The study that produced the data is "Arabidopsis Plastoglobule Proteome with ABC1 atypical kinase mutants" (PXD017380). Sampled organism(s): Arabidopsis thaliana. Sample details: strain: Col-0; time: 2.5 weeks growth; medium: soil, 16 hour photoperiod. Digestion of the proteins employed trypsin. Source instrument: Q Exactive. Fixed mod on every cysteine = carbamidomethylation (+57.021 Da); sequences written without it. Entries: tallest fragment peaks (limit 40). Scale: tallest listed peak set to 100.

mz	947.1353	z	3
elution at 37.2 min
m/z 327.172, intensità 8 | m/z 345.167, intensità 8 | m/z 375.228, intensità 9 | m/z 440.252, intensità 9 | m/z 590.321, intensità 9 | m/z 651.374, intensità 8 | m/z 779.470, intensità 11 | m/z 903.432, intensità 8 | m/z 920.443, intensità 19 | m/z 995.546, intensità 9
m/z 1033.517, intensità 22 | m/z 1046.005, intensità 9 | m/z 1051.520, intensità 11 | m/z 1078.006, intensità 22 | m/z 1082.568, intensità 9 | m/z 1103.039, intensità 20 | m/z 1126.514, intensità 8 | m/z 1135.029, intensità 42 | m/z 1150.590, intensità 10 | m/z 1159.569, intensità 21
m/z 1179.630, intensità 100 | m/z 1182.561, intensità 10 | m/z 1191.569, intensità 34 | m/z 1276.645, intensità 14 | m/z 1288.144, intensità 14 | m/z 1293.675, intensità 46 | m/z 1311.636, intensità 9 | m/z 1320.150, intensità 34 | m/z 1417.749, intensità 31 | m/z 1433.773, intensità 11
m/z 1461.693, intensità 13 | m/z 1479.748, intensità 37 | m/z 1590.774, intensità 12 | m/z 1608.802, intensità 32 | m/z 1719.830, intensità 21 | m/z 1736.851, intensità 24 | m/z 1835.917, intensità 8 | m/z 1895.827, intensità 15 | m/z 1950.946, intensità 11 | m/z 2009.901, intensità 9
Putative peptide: TVSGIINGM[+15.9949]DVQEWNPSTDKYIDIK
Est. probability: 0.99
PTMs: oxidation on M9
Elemental formula: C124H195N31O43S
Bonds covered: 17 of 24
Stretches of unproven order: T1-V2, G4-I5, G8-M9, T18-D19, Y21-I22, D23-K25
Interpreted peaks: b4-H2O = 327.17; y3 = 375.23; b5-H2O = 440.25; y10++ = 590.32; y5 = 651.37; y6 = 779.47; y8 = 995.55; y18-CH4SO++ = 1046.01; y18++ = 1078.01; y9 = 1082.57; y19-NH3++ = 1126.51; y19++ = 1135.03; y20-CH4SO++ = 1159.57; y10 = 1179.63; y20-H2O++ = 1182.56; y20++ = 1191.57; y22++ = 1276.65; y23-CH4SO++ = 1288.14; y11 = 1293.68; y23-NH3++ = 1311.64; y23++ = 1320.15; y12 = 1479.75; y13-H2O = 1590.77; y13 = 1608.80; y14-NH3 = 1719.83; y14 = 1736.85; y15 = 1835.92; y16 = 1950.95